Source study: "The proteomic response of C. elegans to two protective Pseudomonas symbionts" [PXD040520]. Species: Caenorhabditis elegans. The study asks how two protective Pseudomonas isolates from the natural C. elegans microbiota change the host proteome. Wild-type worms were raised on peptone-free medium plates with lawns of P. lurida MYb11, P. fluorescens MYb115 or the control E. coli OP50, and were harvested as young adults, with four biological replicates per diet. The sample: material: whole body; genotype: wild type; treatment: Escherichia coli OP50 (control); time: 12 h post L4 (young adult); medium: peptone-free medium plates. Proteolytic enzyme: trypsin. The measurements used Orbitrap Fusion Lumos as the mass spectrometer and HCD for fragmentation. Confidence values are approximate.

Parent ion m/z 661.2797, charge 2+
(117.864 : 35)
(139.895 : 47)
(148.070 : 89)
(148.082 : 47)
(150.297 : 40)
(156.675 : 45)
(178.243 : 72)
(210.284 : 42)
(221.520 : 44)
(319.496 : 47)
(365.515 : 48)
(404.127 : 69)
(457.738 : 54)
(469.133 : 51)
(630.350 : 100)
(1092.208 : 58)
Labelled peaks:
ion	m/z
y6	630.350
b3	404.127
Match: NC[+57.0215]EQC[+57.0215]PGLSEK
Probability: 60%